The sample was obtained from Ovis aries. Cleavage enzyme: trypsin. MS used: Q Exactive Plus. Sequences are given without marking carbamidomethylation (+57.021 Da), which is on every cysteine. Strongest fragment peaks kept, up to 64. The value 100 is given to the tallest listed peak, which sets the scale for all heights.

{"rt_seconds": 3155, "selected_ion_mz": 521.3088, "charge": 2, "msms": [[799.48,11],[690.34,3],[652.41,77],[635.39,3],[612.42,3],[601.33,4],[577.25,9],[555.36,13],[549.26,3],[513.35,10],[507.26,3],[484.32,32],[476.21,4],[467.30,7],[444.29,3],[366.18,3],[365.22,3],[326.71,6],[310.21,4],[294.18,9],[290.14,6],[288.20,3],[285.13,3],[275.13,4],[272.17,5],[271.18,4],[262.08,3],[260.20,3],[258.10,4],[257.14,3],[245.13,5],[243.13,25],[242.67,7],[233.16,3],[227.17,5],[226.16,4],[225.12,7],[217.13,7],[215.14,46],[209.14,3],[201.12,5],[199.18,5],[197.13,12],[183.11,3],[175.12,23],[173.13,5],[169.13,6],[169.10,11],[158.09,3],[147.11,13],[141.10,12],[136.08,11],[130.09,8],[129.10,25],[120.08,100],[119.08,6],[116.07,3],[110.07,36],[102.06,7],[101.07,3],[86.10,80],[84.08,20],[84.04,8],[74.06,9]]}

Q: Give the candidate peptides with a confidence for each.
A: ELFPAPVLR
Match confidence: 0.99

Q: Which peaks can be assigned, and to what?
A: 175.12 [y1] | 288.20 [y2] | 484.32 [y4] | 242.67 [y4^2] | 555.36 [y5] | 652.41 [y6] | 326.71 [y6^2] | 799.48 [y7] | 243.13 [b2] | 158.09 [y1-NH3] | 271.18 [y2-NH3] | 467.30 [y4-NH3] | 635.39 [y6-NH3] | 225.12 [b2-H2O] | 102.06 [a1] | 215.14 [a2] | 141.10 [internal PA-CO] | 169.10 [internal PA] | 169.13 [internal PV-CO] | 197.13 [internal PV] | 217.13 [internal FP-CO] | 245.13 [internal FP] | 310.21 [internal PVL] | 365.22 [internal PAPV] | 84.04 [imm(E-H2O)] | 86.10 [imm(L/I)] | 120.08 [imm(F)]

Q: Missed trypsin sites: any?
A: Count: 0.

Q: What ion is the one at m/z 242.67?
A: The identity of the m/z 242.67 peak is y4^2: the last 4 residues (PVLR), charge 2+.